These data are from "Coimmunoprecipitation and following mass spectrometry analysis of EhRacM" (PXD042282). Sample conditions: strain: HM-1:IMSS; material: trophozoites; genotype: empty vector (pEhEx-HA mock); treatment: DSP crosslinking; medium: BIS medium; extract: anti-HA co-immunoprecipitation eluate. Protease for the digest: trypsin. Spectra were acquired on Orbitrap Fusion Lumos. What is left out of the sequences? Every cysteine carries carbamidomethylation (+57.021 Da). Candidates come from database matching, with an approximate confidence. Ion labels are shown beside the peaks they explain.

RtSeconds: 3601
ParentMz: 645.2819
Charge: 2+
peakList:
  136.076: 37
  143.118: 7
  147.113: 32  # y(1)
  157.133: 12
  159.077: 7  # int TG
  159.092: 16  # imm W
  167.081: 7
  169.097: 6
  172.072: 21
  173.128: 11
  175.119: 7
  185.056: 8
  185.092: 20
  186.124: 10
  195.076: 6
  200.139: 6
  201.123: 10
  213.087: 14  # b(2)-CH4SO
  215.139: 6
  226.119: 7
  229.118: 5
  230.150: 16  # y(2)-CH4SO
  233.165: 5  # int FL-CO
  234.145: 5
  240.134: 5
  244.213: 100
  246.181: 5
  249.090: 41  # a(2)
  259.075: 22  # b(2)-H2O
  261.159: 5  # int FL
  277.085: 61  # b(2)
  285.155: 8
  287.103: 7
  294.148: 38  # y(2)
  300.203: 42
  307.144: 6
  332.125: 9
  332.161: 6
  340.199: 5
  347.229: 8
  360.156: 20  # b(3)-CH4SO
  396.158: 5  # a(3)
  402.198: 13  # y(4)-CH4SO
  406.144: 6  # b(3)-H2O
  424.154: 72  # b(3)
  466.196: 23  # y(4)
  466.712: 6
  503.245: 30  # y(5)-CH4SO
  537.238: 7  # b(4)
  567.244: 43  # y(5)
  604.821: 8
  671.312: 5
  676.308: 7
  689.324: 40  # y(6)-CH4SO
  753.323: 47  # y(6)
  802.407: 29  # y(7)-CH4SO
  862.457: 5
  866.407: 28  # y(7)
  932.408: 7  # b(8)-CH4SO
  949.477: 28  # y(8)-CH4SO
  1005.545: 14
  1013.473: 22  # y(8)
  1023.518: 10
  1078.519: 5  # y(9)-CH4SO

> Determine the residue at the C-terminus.
The residue is lysine (K).

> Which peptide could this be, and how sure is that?
M(+15.99)EFLWTGDM(+15.99)K (99%)